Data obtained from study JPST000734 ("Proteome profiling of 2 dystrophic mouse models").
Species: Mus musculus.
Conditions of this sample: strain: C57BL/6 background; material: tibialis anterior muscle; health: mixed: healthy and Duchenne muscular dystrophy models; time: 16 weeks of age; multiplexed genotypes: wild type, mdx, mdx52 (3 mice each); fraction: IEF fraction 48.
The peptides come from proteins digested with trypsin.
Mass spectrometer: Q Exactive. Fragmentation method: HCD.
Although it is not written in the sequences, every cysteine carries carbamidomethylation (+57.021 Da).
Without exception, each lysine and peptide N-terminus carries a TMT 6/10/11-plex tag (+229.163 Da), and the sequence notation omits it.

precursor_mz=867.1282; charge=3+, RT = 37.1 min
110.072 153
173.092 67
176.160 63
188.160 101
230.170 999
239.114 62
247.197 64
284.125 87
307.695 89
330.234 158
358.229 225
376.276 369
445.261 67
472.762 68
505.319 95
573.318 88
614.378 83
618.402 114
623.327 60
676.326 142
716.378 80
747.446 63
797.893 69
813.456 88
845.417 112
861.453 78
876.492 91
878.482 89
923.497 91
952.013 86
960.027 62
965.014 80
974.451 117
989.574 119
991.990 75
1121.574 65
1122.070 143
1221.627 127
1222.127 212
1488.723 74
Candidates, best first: {"QSQE(me)EETHRLEIEELEK": 0.85}
Modifications: methylation on E4
Formula: C105[13C]8H185N27[15N]2O40
Precursor error: +3.3 ppm
Cleavages seen: 12 of 16
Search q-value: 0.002
From protein: Titin (Ttn, A2ASS6)
Location: 9503-9519
Assigned peaks:
110.072 imm(H)
230.170 intact tag
239.114 int(TH)
330.234 a1
358.229 b1
376.276 y1
445.261 b2
505.319 y2
573.318 b3
618.402 y3
676.326 b9-NH3^2
716.378 b4
747.446 y4
813.456 y11^2
845.417 b5
861.453 p-NH3^3
876.492 y5
989.574 y6
1121.574 y16^2
1122.070 y16^2 isotope